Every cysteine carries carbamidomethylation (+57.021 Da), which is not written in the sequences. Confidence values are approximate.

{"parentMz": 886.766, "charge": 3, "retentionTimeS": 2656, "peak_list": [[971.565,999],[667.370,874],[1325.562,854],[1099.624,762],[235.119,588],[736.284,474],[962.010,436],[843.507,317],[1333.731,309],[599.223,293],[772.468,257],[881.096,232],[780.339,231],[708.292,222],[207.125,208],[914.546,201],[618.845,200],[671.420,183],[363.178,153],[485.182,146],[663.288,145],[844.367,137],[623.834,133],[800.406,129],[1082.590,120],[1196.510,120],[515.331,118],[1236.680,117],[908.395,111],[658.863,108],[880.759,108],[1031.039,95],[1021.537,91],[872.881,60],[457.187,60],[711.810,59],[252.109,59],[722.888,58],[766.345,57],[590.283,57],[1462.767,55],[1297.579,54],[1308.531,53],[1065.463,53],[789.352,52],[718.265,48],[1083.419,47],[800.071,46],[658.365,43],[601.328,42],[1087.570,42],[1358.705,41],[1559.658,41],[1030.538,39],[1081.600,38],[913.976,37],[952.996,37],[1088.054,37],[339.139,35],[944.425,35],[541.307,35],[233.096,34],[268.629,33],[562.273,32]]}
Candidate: MESHNHPSYIEPHQGAATGVGGILR
Estimated confidence: 0.99
Could also be: none found
Modifications: none; Calculated monoisotopic mass: 2657.2769 Da; Share of listed intensity explained: 92%; Backbone bonds with an ion: 14 of 24; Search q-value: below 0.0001; Protein match: Phosphoribosylformylglycinamidine synthase subunit PurL (purL, A1B943); Protein's organism: Paracoccus denitrificans; Neutral mass: 2657.276 Da; Residues the ladder does not order: M1-E2, S3-H4, P7-I10, G19-V20, G21-R25
Annotation: HP-CO internal at 207.125; a2 at 233.096; HP internal at 235.119; HN internal at 252.109; SHN internal at 339.139; PHQ internal at 363.178; a4 at 457.187; b4 at 485.182; y5 at 515.331; y12-H2O(2+) at 541.307; PHQGAA internal at 562.273; PSYIE internal at 590.283; b5 at 599.223; y13(2+) at 618.845; y14-H2O(2+) at 658.365; y14-NH3(2+) at 658.863; b11(2+) at 663.288; y14(2+) at 667.370; y7 at 671.420; a6 at 708.292; b12(2+) at 711.810; b6-H2O at 718.265; y15-H2O(2+) at 722.888; b6 at 736.284; y8 at 772.468; b13(2+) at 780.339; y23(3+) at 800.071; y9 at 843.507; b14(2+) at 844.367; b15(2+) at 872.881; prec-H2O(3+) at 880.759; prec-NH3(3+) at 881.096; b16(2+) at 908.395; y10 at 914.546; y19-H2O(2+) at 952.996; y19(2+) at 962.010; y11 at 971.565; y20-H2O(2+) at 1021.537; y20(2+) at 1030.538; y12-NH3 at 1082.590; y21(2+) at 1087.570; y12 at 1099.624; b10 at 1196.510; y13 at 1236.680; b11-NH3 at 1308.531; b11 at 1325.562; y14 at 1333.731; y15 at 1462.767; b13 at 1559.658

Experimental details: The sample comes from Paracoccus denitrificans PD1222. Digestion protease: trypsin. The instrument in this experiment was Q Exactive.